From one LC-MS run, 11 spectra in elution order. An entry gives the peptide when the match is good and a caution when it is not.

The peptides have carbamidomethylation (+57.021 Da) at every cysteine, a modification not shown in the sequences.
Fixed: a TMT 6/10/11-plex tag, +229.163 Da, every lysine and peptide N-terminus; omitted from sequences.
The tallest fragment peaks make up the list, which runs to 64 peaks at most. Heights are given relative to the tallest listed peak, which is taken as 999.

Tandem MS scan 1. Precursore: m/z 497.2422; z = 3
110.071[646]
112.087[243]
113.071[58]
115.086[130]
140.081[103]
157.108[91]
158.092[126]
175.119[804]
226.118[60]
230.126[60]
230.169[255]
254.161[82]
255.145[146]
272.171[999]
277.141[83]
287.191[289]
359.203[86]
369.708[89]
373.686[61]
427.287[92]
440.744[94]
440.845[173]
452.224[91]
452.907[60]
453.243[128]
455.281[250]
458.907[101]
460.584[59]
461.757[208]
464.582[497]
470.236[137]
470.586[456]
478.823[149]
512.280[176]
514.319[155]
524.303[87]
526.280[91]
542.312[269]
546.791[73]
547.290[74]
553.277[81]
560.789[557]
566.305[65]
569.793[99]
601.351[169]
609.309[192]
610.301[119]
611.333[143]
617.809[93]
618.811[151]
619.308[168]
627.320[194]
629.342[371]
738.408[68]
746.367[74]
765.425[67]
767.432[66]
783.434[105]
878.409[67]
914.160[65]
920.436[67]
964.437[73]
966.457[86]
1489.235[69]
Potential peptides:
  GPASSHRES[+79.9663]PR | 0.99
Modified residues: phosphorylation on S9; Monoisotopic mass: 1488.7037 Da; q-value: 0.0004; From protein: Metallo-beta-lactamase domain-containing protein 1 (MBLAC1, A4D2B0); Species: Homo sapiens; Observed mass: 1488.705 Da; Order not fixed by the main ion series: P2-A3, H6-R7
Labelled peaks: 110.071: immonium H, 112.087: immonium R-NH3, 157.108: y1-H2O, 158.092: y1-NH3, 175.119: y1, 230.169: tag ion, 254.161: y2-H2O, 255.145: y2-NH3, 272.171: y2, 287.191: b1, 427.287: a3, 453.243: b7-NH3++, 455.281: b3, 461.757: b7++, 464.582: p-H3PO4+++, 470.236: y4-H3PO4, 514.319: a4, 524.303: b4-H2O, 526.280: b8++, 542.312: b4, 553.277: y10-H3PO4++, 560.789: b9-H3PO4++, 601.351: a5, 609.309: b10-H3PO4++, 611.333: b5-H2O, 629.342: b5

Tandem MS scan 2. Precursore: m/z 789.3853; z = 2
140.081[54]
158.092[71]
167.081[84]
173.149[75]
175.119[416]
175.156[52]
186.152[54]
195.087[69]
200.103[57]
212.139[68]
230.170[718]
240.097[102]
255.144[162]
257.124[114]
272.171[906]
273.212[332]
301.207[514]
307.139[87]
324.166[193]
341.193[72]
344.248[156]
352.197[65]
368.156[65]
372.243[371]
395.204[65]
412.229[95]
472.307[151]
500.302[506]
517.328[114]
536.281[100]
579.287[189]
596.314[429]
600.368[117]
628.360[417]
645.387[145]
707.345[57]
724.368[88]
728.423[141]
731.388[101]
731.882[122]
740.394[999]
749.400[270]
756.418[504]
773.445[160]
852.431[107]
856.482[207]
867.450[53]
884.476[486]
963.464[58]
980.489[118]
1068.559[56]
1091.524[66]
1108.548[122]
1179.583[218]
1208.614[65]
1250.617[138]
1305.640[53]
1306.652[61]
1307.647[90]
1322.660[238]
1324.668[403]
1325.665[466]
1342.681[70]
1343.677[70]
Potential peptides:
  AAQQQQPSAS[+79.9663]PR | 0.99
Modified residues: phosphorylation on S10; Monoisotopic mass: 1576.7562 Da; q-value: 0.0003; From protein: Protein polybromo-1 (PBRM1, Q86U86); Species: Homo sapiens; Observed mass: 1576.756 Da; Order not fixed by the main ion series: P7-S8, A9-S10
Labelled peaks: 158.092: y1-NH3, 175.119: y1, 200.103: int AQ, 230.170: tag ion, 255.144: y2-NH3, 257.124: int QQ, 272.171: y2, 273.212: a1, 301.207: b1, 341.193: y3-H3PO4, 344.248: a2, 372.243: b2, 412.229: y4-H3PO4, 472.307: a3, 500.302: b3, 596.314: y6-H3PO4, 600.368: a4, 628.360: b4, 724.368: y7-H3PO4, 728.423: a5, 740.394: p-H3PO4++, 756.418: b5, 852.431: y8-H3PO4, 856.482: a6, 867.450: b6-NH3, 884.476: b6, 980.489: y9-H3PO4, 1068.559: b8, 1108.548: y10-H3PO4, 1179.583: y11-H3PO4, 1208.614: b10-H3PO4

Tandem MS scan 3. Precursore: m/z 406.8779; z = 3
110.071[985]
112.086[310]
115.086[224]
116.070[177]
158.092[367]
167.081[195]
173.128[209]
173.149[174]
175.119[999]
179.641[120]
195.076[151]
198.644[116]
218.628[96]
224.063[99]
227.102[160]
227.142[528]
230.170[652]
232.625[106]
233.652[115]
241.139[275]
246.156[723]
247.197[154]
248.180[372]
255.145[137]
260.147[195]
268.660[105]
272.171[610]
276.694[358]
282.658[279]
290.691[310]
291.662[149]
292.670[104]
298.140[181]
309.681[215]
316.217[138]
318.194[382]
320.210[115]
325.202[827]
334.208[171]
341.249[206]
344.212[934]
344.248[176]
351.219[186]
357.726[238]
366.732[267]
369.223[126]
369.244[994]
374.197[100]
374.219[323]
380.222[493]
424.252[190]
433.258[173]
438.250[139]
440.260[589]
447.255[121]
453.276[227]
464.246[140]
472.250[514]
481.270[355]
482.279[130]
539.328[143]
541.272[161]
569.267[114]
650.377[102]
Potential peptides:
  NHTVVS[+79.9663]PR | 0.99
Modified residues: phosphorylation on S6; Monoisotopic mass: 1217.6121 Da; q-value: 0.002; From protein: DNA polymerase theta (POLQ, O75417); Species: Homo sapiens; Observed mass: 1217.612 Da; Order not fixed by the main ion series: V4-S6
Labelled peaks: 110.071: immonium H, 112.086: immonium R-NH3, 158.092: y1-NH3, 175.119: y1, 230.170: tag ion, 232.625: b2-NH3++, 241.139: b2++, 255.145: y2-NH3, 272.171: y2, 282.658: b3-H2O++, 291.662: b3++, 316.217: a1, 344.212: b1, 374.219: p-H3PO4+++, 440.260: y4-H3PO4, 453.276: a2, 464.246: b2-NH3, 481.270: b2, 539.328: y5-H3PO4

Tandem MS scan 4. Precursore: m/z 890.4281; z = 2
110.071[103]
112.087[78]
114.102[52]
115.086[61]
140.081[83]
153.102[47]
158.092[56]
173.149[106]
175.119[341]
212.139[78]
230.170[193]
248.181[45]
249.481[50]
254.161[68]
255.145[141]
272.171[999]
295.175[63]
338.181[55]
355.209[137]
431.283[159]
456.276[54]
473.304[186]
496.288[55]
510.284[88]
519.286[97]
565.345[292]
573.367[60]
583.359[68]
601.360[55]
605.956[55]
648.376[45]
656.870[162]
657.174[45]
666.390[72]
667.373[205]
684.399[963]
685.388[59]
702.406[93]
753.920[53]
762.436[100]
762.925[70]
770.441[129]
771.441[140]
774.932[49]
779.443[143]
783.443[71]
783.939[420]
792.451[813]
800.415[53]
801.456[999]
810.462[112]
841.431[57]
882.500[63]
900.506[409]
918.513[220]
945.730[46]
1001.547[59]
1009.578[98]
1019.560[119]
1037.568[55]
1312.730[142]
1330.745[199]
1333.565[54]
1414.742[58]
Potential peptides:
  SRQT[+79.9663]PTHPLT[+79.9663]PR | 0.95
Modified residues: phosphorylation on T4 and phosphorylation on T10; Monoisotopic mass: 1778.8433 Da; From protein: Origin recognition complex subunit 1 (ORC1, Q13415); Species: Homo sapiens; Observed mass: 1778.842 Da; Order not fixed by the main ion series: S1-R2, T4-T10
Labelled peaks: 110.071: immonium H, 112.087: immonium R-NH3, 158.092: y1-NH3, 175.119: y1, 230.170: tag ion, 254.161: y2-H2O, 255.145: y2-NH3, 272.171: y2, 355.209: y3-H3PO4, 456.276: b2-NH3, 473.304: b2, 510.284: b7-H3PO4++, 565.345: y5-H3PO4, 573.367: a3, 583.359: b3-H2O, 601.360: b3, 684.399: b4-H3PO4, 702.406: y6-H3PO4, 841.431: p-H3PO4++, 882.500: b6-H3PO4, 900.506: y8-H3PO4, 1019.560: b7-H3PO4

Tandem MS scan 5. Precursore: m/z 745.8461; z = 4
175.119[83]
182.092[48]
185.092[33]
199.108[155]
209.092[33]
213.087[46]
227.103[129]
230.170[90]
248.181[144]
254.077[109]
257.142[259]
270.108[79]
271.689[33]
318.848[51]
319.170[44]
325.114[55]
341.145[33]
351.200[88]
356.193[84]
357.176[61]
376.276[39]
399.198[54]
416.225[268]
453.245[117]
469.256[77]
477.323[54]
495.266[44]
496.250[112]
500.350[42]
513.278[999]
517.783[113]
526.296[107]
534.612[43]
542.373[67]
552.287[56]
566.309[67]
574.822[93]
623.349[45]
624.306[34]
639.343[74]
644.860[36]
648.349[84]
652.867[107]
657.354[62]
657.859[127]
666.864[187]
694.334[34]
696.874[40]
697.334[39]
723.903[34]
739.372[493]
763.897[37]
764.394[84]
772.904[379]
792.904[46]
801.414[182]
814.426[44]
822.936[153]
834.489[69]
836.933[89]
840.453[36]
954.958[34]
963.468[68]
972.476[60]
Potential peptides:
  RREEGPPPPSPDGASS[+79.9663]DAEPEPPSGR | 0.55
  RREEGPPPPSPDGAS[+79.9663]SDAEPEPPSGR | 0.45
Same sequence; the site is what is uncertain.
From protein: Structural maintenance of chromosomes protein 4 (SMC4, Q9NTJ3); Species: Homo sapiens; Observed mass: 2979.355 Da
Labelled peaks (best match): 175.119: y1, 185.092: int PS, 199.108: int EP-CO, 209.092: int EP-H2O, 213.087: int PD, 227.103: int EP, 230.170: tag ion, 257.142: y5++, 270.108: int PDG, 271.689: b2++, 318.848: b6+++, 319.170: y3, 341.145: int PDGA, 351.200: b7+++, 399.198: y4-NH3, 416.225: y4, 469.256: b6-NH3++, 495.266: y5-H2O, 496.250: y5-NH3, 513.278: y5, 517.783: b7-NH3++, 526.296: b7++, 534.612: b13+++, 542.373: b2, 566.309: b8-NH3++, 574.822: b8++, 623.349: b9++, 624.306: y6-H2O, 657.859: b10-H2O++, 666.864: b10++, 739.372: y7, 763.897: b12-H2O++, 764.394: b12-NH3++, 772.904: b12++, 792.904: b13-NH3++, 801.414: b13++, 836.933: b14++, 840.453: b5-NH3, 972.476: b17-H3PO4++

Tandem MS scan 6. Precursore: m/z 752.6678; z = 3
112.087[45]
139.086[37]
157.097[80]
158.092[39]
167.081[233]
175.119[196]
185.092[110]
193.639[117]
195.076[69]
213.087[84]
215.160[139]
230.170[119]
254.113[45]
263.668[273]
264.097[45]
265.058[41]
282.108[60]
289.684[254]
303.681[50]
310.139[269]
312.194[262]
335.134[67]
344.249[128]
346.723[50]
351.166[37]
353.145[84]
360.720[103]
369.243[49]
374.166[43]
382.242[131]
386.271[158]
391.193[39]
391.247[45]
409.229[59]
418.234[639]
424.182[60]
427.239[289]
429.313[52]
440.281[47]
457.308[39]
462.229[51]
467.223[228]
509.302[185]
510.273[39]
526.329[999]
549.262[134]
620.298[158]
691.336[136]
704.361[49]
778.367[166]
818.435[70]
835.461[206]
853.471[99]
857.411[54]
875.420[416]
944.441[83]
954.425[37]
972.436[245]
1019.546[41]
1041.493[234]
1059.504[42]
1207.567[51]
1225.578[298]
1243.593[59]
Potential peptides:
  RAS[+79.9663]PPDPSPS[+79.9663]PSAASASER | 0.98
Modified residues: phosphorylation on S3 and phosphorylation on S10; Monoisotopic mass: 2254.9824 Da; From protein: Little elongation complex subunit 1 (ICE1, Q9Y2F5); Species: Homo sapiens; Observed mass: 2254.982 Da; Order not fixed by the main ion series: S3-D6, P7-S10, S17-E18
Labelled peaks: 112.087: immonium R-NH3, 157.097: int PS-CO, 158.092: y1-NH3, 167.081: int PS-H2O, 175.119: y1, 185.092: int PS, 193.639: b1++, 213.087: int PD, 230.170: tag ion, 263.668: b3-H3PO4++, 265.058: int S[+79.9663]P, 310.139: int PPD, 312.194: b4-H3PO4++, 360.720: b5-H3PO4++, 374.166: y3-NH3, 386.271: b1, 391.193: y3, 418.234: b6-H3PO4++, 429.313: a2, 440.281: b2-NH3, 457.308: b2, 462.229: y4, 467.223: b6++, 510.273: b8-H3PO4++, 526.329: b3-H3PO4, 549.262: y5, 620.298: y6, 691.336: y7, 778.367: y8, 835.461: b6-H3PO4, 857.411: y9-H2O, 875.420: y9, 944.441: y10-H3PO4, 1019.546: b8-H3PO4, 1041.493: y11-H3PO4, 1225.578: y13-H3PO4

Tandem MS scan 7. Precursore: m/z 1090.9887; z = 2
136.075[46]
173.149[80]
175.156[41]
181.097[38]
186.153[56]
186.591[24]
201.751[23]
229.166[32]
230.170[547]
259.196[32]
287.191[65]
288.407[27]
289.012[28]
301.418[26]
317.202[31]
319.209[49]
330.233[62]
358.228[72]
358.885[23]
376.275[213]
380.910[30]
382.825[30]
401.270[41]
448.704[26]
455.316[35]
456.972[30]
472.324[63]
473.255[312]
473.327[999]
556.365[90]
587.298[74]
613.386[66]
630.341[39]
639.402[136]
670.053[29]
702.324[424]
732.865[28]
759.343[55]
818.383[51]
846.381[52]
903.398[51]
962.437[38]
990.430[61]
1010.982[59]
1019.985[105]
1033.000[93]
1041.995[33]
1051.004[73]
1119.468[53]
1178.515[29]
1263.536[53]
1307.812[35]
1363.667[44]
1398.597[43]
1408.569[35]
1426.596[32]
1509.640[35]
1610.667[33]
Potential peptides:
  GADNDGSGSESGYTT[+79.9663]PK | 0.95
Modified residues: phosphorylation on T15; Monoisotopic mass: 2179.9676 Da; From protein: FMR1-interacting protein NUFIP2 (NUFIP2, Q7Z417); Species: Homo sapiens; Observed mass: 2179.963 Da; Order not fixed by the main ion series: S11-G12, T14-T15
Labelled peaks: 136.075: immonium Y, 230.170: tag ion, 259.196: a1, 287.191: b1, 330.233: a2, 358.228: b2, 376.275: y1, 455.316: y2-H2O, 473.255: b3, 473.327: y2, 556.365: y3-H3PO4, 587.298: b4, 702.324: b5, 759.343: b6, 818.383: a7, 846.381: b7, 903.398: b8, 962.437: a9, 990.430: b9, 1041.995: p-H3PO4++, 1119.468: b10, 1263.536: b12, 1398.597: a13, 1408.569: b13-H2O, 1426.596: b13, 1509.640: b14-H2O, 1610.667: b15-H3PO4

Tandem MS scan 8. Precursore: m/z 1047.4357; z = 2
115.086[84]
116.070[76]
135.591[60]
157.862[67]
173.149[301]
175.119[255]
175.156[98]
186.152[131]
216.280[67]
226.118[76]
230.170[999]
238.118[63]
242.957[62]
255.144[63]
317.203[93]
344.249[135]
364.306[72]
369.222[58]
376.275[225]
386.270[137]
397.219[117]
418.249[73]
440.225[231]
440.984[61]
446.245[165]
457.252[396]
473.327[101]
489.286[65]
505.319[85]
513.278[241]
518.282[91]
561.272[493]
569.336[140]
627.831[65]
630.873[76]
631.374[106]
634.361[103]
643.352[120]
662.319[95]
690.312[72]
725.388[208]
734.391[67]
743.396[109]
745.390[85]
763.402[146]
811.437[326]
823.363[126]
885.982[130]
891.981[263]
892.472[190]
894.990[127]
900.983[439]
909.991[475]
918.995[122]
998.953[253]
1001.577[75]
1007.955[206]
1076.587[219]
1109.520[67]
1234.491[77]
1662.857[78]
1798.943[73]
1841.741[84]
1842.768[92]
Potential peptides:
  SEDES[+79.9663]ETEDEEEK | 0.65
  SEDESET[+79.9663]EDEEEK | 0.30
Same sequence; the site is what is uncertain.
From protein: DNA replication licensing factor MCM3 (MCM3, P25205); Species: Homo sapiens; Observed mass: 2092.857 Da
Labelled peaks (best match): 230.170: tag ion, 317.203: b1, 376.275: y1, 418.249: a2, 446.245: b2, 505.319: y2, 561.272: b3, 634.361: y3, 662.319: a4, 690.312: b4, 745.390: y4-H2O, 763.402: y4

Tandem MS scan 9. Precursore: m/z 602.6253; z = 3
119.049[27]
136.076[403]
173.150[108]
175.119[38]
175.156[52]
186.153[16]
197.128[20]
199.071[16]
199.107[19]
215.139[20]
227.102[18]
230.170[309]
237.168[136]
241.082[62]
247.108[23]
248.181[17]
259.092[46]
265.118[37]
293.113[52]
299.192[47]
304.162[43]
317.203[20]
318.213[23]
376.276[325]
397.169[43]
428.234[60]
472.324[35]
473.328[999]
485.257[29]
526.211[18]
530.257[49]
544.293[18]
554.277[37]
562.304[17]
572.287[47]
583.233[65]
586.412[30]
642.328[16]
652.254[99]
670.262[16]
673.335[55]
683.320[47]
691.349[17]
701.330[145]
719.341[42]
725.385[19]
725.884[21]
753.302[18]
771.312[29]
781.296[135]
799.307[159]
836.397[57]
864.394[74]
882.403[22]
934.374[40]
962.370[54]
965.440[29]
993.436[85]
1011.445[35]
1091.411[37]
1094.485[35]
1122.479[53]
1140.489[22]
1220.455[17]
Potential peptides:
  S[+79.9663]EGSEYEEIPK | 0.75
  S[+79.9663]EGSEYEELPK | 0.20
Leucine and isoleucine cannot be told apart here.
Observed mass: 1804.854 Da
Labelled peaks (best match): 136.076: immonium Y, 230.170: tag ion, 237.168: y2++, 241.082: int EE-H2O, 259.092: int EE, 265.118: int EY-CO, 293.113: int EY, 376.276: y1, 397.169: b1, 428.234: b2-H3PO4, 473.328: y2, 485.257: b3-H3PO4, 526.211: b2, 572.287: b4-H3PO4, 583.233: b3, 586.412: y3, 652.254: b4-H2O, 670.262: b4, 701.330: b5-H3PO4, 771.312: a5, 781.296: b5-H2O, 799.307: b5, 864.394: b6-H3PO4, 934.374: a6, 962.370: b6, 993.436: b7-H3PO4, 1091.411: b7, 1122.479: b8-H3PO4, 1220.455: b8

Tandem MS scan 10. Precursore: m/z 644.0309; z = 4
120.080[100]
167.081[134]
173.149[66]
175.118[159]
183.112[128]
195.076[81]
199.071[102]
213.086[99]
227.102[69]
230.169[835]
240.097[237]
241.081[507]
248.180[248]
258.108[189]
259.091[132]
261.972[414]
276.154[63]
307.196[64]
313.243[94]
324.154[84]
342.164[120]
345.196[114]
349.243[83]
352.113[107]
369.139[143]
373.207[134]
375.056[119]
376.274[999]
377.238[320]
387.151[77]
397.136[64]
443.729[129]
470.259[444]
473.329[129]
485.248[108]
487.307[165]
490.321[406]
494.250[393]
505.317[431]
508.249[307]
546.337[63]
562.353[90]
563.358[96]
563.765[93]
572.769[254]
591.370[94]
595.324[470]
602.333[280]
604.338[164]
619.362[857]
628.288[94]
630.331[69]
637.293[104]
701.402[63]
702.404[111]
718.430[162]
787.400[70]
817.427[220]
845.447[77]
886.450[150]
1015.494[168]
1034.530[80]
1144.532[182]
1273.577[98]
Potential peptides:
  FLET[+79.9663]DS[+79.9663]EEEQEEVNEK | 0.99
Modified residues: phosphorylation on T4 and phosphorylation on S6; Monoisotopic mass: 2572.0913 Da; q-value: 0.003; From protein: Nucleolar protein 8 (NOL8, Q76FK4); Species: Homo sapiens; Observed mass: 2572.094 Da; Order not fixed by the main ion series: T4-E12, V13-N14
Labelled peaks: 120.080: immonium F, 230.169: tag ion, 349.243: a1, 369.139: int EEQ-H2O, 376.274: y1, 377.238: b1, 387.151: int EEQ, 487.307: y2-H2O, 490.321: b2, 505.317: y2, 591.370: a3, 602.333: y3-NH3, 619.362: b3, 701.402: y4-NH3, 702.404: b4-H3PO4, 718.430: y4, 817.427: b5-H3PO4

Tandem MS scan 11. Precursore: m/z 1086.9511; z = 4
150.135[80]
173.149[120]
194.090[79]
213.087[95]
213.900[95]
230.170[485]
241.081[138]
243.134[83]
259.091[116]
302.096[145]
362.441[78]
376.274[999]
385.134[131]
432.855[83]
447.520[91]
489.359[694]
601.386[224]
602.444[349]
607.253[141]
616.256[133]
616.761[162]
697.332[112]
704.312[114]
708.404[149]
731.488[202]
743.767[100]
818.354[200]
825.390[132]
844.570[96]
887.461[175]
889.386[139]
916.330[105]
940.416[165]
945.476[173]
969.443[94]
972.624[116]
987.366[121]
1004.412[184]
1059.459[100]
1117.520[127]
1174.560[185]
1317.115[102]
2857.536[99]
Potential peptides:
  M[+15.9949]ES[+79.9663]EGGADDS[+79.9663]AEEGDLLDDDDNEDRGDDQLELIK | 0.90
Modified residues: oxidation on M1, phosphorylation on S3 and phosphorylation on S10; Monoisotopic mass: 4343.7715 Da; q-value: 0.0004; From protein: Heterogeneous nuclear ribonucleoproteins C1/C2 (HNRNPC, P07910); Species: Homo sapiens; Observed mass: 4343.775 Da; Order not fixed by the main ion series: M1-G6, D8-L17, N22-D24, R25-D28
Labelled peaks: 230.170: tag ion, 241.081: int EE-H2O, 243.134: int LE, 259.091: int EE, 302.096: int ADD, 376.274: y1, 489.359: y2, 602.444: y3, 704.312: b4-H3PO4, 708.404: y10++, 731.488: y4, 818.354: b6-H3PO4, 844.570: y5, 887.461: y13++, 889.386: b7-H3PO4, 916.330: b6, 972.624: y6, 987.366: b7, 1004.412: b8-H3PO4, 1117.520: y17++

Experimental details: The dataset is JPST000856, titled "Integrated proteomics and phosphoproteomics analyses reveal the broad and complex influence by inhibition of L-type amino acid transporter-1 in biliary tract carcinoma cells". Taxon: Homo sapiens. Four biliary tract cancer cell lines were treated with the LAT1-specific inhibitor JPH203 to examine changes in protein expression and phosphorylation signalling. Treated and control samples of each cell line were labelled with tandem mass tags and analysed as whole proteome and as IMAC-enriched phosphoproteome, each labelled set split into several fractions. Experimental condition: strain: KKU-055; material: biliary tract cancer cells; extract: IMAC phosphopeptide enrichment. Protein cleavage by trypsin. MS used: Q Exactive.